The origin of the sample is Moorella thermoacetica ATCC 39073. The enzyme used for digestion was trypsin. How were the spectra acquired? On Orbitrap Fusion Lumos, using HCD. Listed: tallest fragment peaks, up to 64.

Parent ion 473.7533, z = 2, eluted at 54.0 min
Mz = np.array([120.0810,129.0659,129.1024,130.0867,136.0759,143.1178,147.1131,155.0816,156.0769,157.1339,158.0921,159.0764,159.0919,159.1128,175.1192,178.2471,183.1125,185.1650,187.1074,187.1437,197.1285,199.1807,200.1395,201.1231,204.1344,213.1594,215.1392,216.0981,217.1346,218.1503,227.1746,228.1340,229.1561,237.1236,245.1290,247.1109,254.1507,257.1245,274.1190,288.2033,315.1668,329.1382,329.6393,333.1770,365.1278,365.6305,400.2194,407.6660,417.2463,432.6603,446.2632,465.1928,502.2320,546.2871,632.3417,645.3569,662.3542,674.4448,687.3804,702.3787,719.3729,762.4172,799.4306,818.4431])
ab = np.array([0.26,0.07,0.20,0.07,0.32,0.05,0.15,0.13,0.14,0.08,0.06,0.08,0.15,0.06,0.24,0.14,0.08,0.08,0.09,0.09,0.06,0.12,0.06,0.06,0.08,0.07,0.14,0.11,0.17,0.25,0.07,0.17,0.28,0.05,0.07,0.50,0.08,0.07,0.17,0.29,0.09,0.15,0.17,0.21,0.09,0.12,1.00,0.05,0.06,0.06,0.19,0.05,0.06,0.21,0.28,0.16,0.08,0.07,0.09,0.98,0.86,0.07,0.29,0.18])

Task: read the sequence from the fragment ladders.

The precursor at m/z 473.7533 with charge 2+ has a neutral mass of 945.492 Da.

The y-ion series, read from the C-terminus, with a start of 19.018 (water plus a proton):
y1 175.1192: +156.1014 = R
y2 288.2033: +113.0841 = L/I
y3 417.2463: +129.0430 = E
y4 546.2871: +129.0408 = E
y5 645.3569: +99.0698 = V
y6 702.3787: +57.0218 = G
y7 799.4306: +97.0519 = P
From the final y ion to the whole peptide (MH+): 147.07 = F

The peptide assignment is FPGVEELR, for which the calculated mass is 945.492 Da. Note that the steps do not separate L from I.

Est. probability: 99%
Fragment annotation:
175.1192  y1
288.2033  y2
417.2463  y3
546.2871  y4
645.3569  y5
702.3787  y6
799.4306  y7
400.2194  y7^2+
245.1290  b2
158.0921  y1-NH3
217.1346  a2
254.1507  int PGV
120.0810  immonium F